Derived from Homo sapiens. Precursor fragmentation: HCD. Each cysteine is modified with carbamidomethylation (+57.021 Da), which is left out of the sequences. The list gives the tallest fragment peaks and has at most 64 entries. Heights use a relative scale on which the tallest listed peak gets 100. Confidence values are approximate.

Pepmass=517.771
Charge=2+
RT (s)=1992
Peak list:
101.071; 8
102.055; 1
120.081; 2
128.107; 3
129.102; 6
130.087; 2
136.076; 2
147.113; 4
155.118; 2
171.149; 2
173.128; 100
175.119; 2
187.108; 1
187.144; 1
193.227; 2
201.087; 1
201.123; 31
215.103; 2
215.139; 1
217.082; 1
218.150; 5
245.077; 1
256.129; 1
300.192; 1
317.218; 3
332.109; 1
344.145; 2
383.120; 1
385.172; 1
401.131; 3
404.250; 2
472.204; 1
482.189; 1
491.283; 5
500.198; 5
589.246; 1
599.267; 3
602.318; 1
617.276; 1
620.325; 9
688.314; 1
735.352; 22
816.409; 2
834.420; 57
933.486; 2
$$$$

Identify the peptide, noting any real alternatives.
TVVDESSVAK [very strong, 99%]

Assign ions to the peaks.
* 173.13 = a2
* 834.42 = y8
* 201.12 = b2
* 735.35 = y7
* 620.33 = y6
* 129.10 = y1-H2O
* 491.28 = y5
* 218.15 = y2
* 147.11 = y1
* 317.22 = y3
* 215.10 = internal-VD
* 130.09 = y1-NH3
* 404.25 = y4
* 816.41 = y8-H2O
* 933.49 = y9
* 344.15 = internal-VDE
* 245.08 = internal-DE
* 602.32 = y6-H2O
* 187.11 = internal-SV
* 332.11 = internal-DES
* 102.06 = immonium E
* 217.08 = internal-ES
* 300.19 = b3

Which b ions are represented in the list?
b2 and b3.

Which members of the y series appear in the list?
y1, y2, y3, y4, y5, y6, y7, y8 and y9.

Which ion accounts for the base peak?
m/z: 173.128 | Ion: a2 | Description: the first 2 residues (TV), charge 1+, minus CO